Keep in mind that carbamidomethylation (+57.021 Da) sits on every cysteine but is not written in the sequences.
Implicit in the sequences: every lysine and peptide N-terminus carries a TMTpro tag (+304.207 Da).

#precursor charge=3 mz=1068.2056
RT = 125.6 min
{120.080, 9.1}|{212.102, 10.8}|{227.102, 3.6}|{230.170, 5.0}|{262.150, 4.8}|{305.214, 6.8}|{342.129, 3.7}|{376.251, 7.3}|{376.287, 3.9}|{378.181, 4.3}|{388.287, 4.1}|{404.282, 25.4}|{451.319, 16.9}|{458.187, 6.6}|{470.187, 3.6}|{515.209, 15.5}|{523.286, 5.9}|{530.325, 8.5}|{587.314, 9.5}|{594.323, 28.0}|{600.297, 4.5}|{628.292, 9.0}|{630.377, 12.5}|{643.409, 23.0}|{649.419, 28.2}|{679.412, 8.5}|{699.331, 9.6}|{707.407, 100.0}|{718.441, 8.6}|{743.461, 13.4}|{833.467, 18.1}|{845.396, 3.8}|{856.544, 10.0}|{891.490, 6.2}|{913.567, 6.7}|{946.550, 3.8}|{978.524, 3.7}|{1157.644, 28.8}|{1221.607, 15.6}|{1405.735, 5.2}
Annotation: y1 at 451.319 | y3 at 649.419 | b1 at 376.251 | b2 at 523.286 | b3 at 594.323 | b4 at 707.407 | b6 at 891.490 | b7 at 978.524 | b10 at 1221.607 | b12 at 1405.735 | y4-H3PO4 at 718.441 | y5-H3PO4 at 833.467 | y6-H3PO4 at 946.550 | y8-H3PO4 at 1157.644 | b3-CH4SO at 530.325 | b4-CH4SO at 643.409 | a4 at 679.412 | PN internal at 212.102 | PSSGE internal at 458.187 | PSSGEG internal at 515.209 | F immonium at 120.080 | whole tag at 305.214
Putative IDs: {"AM[Oxidation]ALPSSGEGLAFFTFPNIDS[Phospho]PTK": "99%"}
Theoretical neutral mass: 3201.5955 Da
Error: -0.1 ppm
Backbone bonds with an ion: 10 of 23
Residues whose order the peaks leave open: P5-S6, G8-G10, L11-A12, F13-S21, P22-T23

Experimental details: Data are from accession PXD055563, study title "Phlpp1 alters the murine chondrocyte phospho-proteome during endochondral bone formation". Origin (species): Mus musculus. Enzymatic digestion was performed using trypsin. For these measurements the instrument was Orbitrap Fusion Lumos.